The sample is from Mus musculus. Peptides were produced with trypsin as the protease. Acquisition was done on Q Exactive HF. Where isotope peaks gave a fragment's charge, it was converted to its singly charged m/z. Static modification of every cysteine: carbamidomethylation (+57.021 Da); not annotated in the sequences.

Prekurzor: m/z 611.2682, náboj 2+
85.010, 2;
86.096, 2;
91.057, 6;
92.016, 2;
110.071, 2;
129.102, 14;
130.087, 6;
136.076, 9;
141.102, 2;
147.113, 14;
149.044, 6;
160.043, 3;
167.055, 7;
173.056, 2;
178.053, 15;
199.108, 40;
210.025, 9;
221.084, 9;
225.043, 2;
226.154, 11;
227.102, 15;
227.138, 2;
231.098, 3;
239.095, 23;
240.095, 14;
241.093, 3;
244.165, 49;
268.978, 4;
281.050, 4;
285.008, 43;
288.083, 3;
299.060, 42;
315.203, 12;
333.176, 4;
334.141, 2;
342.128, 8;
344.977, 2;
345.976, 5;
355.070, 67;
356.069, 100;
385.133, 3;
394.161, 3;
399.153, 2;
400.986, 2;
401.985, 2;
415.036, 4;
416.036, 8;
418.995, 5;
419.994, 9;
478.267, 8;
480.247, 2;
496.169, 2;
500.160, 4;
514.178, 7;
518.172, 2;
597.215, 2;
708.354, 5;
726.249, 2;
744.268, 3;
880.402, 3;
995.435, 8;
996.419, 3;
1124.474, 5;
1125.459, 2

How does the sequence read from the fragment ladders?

Given a precursor m/z of 611.2682 and a charge of 2+, the neutral mass equals 1220.522 Da.

Stepping through the y ions from the C-terminus, beginning from water plus a proton (19.018):
y1 147.113: +128.095 = K
y2 244.165: +97.052 = P
y3 315.203: +71.038 = A
y4 478.267: +163.064 = Y
y6 708.354: +230.087 = a gap consistent with E + T
y8 880.402: +172.048 = a gap consistent with D + G
y9 995.435: +115.033 = D
y10 1124.474: +129.039 = E
Gap from the last y ion to MH+: 97.06 = P

The b series is read from the N-terminus and starts from a proton (1.007):
b2 227.102: +226.095 = a gap consistent with E + P
b3 342.128: +115.026 = D
b4 399.153: +57.025 = G
b5 514.178: +115.025 = D
b7 744.268: +230.090 = a gap consistent with E + T, or M + V

From these steps alone: PEDGD[230.090 Da]YAPK.

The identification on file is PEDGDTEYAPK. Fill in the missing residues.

TE weighs 230.090, for the gap of 230.090.
The whole peptide comes to 1220.520 Da, against 1220.522 measured.

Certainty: very high
Peaks accounted for:
- 244.165: y2
- 199.108: a2
- 227.102: b2
- 129.102: y1-18
- 147.113: y1
- 315.203: y3
- 226.154: y2-18
- 136.076: Y immonium
- 478.267: y4
- 342.128: b3
- 995.435: y9
- 514.178: b5
- 130.087: y1-17
- 1124.474: y10
- 708.354: y6
- 288.083: internal DGD
- 744.268: b7
- 394.161: internal TEY
- 880.402: y8
- 597.215: b6-18
- 399.153: b4
- 227.138: y2-17
- 496.169: b5-18